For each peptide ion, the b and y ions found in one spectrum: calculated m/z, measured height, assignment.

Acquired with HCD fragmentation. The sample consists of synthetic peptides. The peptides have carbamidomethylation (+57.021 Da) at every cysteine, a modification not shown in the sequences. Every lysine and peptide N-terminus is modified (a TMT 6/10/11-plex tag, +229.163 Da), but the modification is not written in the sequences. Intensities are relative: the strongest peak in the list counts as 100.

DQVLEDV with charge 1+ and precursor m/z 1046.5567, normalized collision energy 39
473.256  100 b2
345.197  81 b1
572.324  34 b3
685.408  10 b4
814.451  4 b5
929.478  4 b6

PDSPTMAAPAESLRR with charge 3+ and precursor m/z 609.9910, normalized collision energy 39
727.382  100 b5
175.119  92 y1
414.738  90 y7 2+
442.250  64 b2
529.282  49 b3
828.469  48 y7
858.423  43 b6
693.862  29 y13 2+
929.460  28 b7
266.172  23 y4 2+
450.257  19 y8 2+
1000.497  16 b8
650.346  10 y12 2+
827.427  9 b14 2+
731.416  8 y6
899.506  8 y8
660.379  7 y5
485.775  6 y9 2+
601.819  6 y11 2+
331.220  5 y2
551.295  4 y10 2+
970.543  4 y9

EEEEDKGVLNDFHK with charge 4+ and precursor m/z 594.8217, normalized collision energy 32
858.938  100 b11 2+
376.276  65 y1
257.171  47 y2 2+
330.705  47 y3 2+
513.335  35 y2
687.861  35 b8 2+
638.327  24 b7 2+
932.472  24 b12 2+
744.403  18 b9 2+
505.973  12 y9 3+
667.670  12 b13 3+
801.425  12 b10 2+
609.816  6 b6 2+
660.403  6 y3
775.430  6 y4
861.368  6 b5

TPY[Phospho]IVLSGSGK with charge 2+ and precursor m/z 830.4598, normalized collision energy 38
331.218  100 b1
664.383  51 y5
777.467  35 y6
577.351  31 y4
876.535  20 y7
1329.702  20 y10
433.297  17 y2
376.276  12 y1
520.329  12 y3
989.619  7 y8
883.453  6 b5
671.300  5 b3
784.384  5 b4
996.537  4 b6

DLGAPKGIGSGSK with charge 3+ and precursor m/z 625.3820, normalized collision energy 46
345.197  100 b1
515.303  67 b3
586.340  52 b4
664.383  40 y5
834.488  30 y7
458.281  24 b2
376.276  18 y1
644.903  17 y9 2+
520.329  15 y3
607.361  14 y4
463.308  9 y2
520.829  9 b6 2+
549.340  9 b7 2+
777.467  9 y6
634.392  3 b9 2+
683.393  3 b5
708.932  3 y11 2+
605.882  2 b8 2+
765.474  2 y12 2+
1097.672  2 b7
1288.799  2 y9
596.377  1 y8 2+
1191.746  1 y8

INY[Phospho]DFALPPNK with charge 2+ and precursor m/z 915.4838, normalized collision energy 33
684.424  100 y4
1146.543  28 b7
815.354  15 b4
1033.459  15 b6
343.254  13 b1
587.371  13 y3
376.276  10 y1
797.508  7 y5
962.422  7 b5
457.297  4 b2
1015.614  4 y7
490.319  3 y2
700.327  2 b3
868.545  2 y6
1487.713  1 y10

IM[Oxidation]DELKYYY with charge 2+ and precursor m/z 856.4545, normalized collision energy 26
765.918  100 b8 2+
1107.592  67 y6
847.443  65 b5
684.386  56 b7 2+
602.854  35 b6 2+
343.254  30 b1
605.317  27 b3
1369.655  21 y8
865.466  18 y4
978.550  14 y5
1222.619  11 y7
734.359  8 b4
490.290  5 b2

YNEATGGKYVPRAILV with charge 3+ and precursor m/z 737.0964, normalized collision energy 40
721.888  100 b9 2+
636.319  88 b3
393.234  83 b1
668.445  79 y6
771.422  79 b10 2+
640.356  73 b8 2+
231.170  62 y2
507.276  50 b2
707.356  48 b4
787.485  23 y13 2+
909.028  21 y15 2+
930.577  21 y8
767.514  19 y7
701.443  17 y11 2+
808.404  17 b5
751.966  12 y12 2+
819.948  12 b11 2+
922.447  10 b7
1401.878  10 y11
571.393  8 y5
672.932  8 y10 2+
852.006  8 y14 2+
865.425  8 b6
897.999  8 b12 2+
118.086  6 y1
644.421  6 y9 2+
1502.926  6 y12
415.292  4 y4
1344.856  4 y10
1573.963  4 y13
344.254  2 y3
933.517  2 b13 2+

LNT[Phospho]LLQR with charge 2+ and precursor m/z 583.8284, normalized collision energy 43
175.119  100 y1
343.254  49 b1
457.297  40 b2
529.346  28 y4
303.178  21 y2
416.262  13 y3

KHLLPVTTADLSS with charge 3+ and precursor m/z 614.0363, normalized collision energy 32
767.971  100 b10 2+
475.831  61 b4 2+
573.892  33 b6 2+
193.082  19 y2
624.416  18 b7 2+
419.289  16 b3 2+
950.655  10 b4
674.939  7 b8 2+
524.358  6 b5 2+
710.458  6 b9 2+
106.050  4 y1
362.747  4 b2 2+
837.571  4 b3
587.428  3 b1
824.514  2 b11 2+
724.487  1 b2

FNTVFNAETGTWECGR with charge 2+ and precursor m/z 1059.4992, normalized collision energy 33
592.329  100 b3
691.398  92 b4
377.239  86 b1
392.171  72 y3
491.282  64 b2
838.466  44 b5
966.410  43 y8
952.509  33 b6
1152.589  27 b8
175.119  26 y1
1280.532  24 y11
1023.546  23 b7
1095.452  18 y9
865.362  17 y7
1166.490  16 y10
521.214  15 y4
232.140  14 y2
707.293  13 y5
1526.669  8 y13
1741.760  8 y15
808.341  6 y6
1253.636  6 b9
1310.658  6 b10
1411.706  6 b11
1627.717  4 y14

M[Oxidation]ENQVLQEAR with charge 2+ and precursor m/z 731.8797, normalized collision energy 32
175.119  100 y1
246.156  75 y2
1086.554  55 y9
957.511  48 y8
847.418  40 b5
748.350  30 b4
616.341  27 y5
960.502  27 b6
377.206  20 b1
715.410  20 y6
843.468  20 y7
506.248  18 b2
1217.603  18 b8
375.199  15 y3
503.257  15 y4
1088.561  15 b7
1288.641  15 b9
620.291  8 b3